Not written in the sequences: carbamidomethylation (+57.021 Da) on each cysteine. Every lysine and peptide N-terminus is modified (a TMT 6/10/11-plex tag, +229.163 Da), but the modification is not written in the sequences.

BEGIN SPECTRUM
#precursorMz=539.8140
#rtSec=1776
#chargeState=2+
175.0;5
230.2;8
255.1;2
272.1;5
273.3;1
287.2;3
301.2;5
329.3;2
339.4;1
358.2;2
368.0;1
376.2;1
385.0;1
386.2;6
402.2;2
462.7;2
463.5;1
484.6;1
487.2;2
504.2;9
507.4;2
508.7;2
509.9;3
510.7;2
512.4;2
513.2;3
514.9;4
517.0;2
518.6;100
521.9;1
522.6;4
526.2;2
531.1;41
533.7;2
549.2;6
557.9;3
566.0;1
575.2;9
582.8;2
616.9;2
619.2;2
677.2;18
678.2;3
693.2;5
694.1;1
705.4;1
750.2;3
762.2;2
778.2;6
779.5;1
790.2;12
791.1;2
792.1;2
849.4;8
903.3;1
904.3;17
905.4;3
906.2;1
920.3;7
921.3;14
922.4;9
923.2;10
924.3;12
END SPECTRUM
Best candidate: GVYQINR - very strong
Modifications: only the fixed ones | Monoisotopic mass: 1077.6134 Da | Intensity explained: 33% | Backbone bonds with an ion: 6 of 6 | Source protein: Echinoderm microtubule-associated protein-like 4 (Eml4, Q3UMY5) | Protein positions: 508-514 | Residues the ladder does not order: none
Peak annotations:
y1: 175.0
y2-NH3: 272.1
b1: 287.2
b2: 386.2
y4-NH3: 513.2
precursor-H2O²⁺: 531.1
b3: 549.2
b4: 677.2
b4 13C: 678.2
y5: 693.2
y5 13C: 694.1
b5: 790.2
b5 13C: 791.1
b6: 904.3
b6 13C: 905.4

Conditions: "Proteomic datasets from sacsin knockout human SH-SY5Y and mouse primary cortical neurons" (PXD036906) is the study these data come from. The sample analysed here came from Mus musculus. Proteins were digested with trypsin. Tandem mass spectra were obtained by CID. Fragment m/z values are accurate only to about 0.5.